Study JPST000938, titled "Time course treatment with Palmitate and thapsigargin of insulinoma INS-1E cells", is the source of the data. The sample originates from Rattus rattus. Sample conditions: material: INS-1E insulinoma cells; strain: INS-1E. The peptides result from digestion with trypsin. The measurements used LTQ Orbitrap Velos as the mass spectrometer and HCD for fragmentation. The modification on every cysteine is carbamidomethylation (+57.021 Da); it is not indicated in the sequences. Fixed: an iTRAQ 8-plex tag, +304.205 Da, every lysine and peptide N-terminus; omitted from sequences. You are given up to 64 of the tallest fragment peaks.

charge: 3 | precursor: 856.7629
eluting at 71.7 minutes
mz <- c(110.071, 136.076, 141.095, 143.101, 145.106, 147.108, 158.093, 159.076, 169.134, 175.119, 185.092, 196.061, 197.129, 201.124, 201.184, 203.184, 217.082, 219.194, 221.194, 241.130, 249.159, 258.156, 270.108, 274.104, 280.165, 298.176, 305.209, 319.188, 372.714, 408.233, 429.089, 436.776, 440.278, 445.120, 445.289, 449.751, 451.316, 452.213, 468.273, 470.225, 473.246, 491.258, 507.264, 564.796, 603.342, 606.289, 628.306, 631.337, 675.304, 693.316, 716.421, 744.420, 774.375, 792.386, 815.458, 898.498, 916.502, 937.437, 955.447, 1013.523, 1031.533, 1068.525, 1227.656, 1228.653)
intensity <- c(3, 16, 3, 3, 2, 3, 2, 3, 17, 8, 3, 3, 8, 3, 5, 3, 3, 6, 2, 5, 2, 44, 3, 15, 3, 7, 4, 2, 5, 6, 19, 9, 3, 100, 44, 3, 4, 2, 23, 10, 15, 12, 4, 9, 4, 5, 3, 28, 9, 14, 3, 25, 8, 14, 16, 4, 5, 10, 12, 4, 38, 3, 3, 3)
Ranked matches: {"YYLATDPVTGDLYVSDTNTR": "99%"}
Elemental formula: C107[13C]7H174N27[15N]O39
Calculated monoisotopic mass: 2567.2698 Da
Mass error: -1.1 ppm
Matched intensity: 61%
Bond coverage: 14 of 19
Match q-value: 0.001
Source protein: Teneurin transmembrane protein 3 (Tenm3, A0ABK0M886)
Order not shown by the fragments: P7-V8, T9-D11, T17-T19
Assignments: 175.119 is y1; 491.258 is y4; 606.289 is y5; 693.316 is y6; 792.386 is y7; 955.447 is y8; 1068.525 is y9; 468.273 is b1; 631.337 is b2; 744.420 is b3; 815.458 is b4; 916.502 is b5; 1031.533 is b6; 1227.656 is b8; 158.093 is y1-NH3; 258.156 is y2-H2O; 473.246 is y4-H2O; 675.304 is y6-H2O; 774.375 is y7-H2O; 937.437 is y8-H2O; 898.498 is b5-H2O; 1013.523 is b6-H2O; 440.278 is a1; 603.342 is a2; 716.421 is a3; 159.076 is internal TG; 169.134 is internal PV-CO; 197.129 is internal PV; 201.124 is internal VT; 217.082 is internal TD; 274.104 is internal TGD; 280.165 is internal PVT-H2O; 298.176 is internal PVT; 470.225 is internal PVTGD; 136.076 is immonium Y; 305.209 is cleaved tag; 1228.653 is b8 13C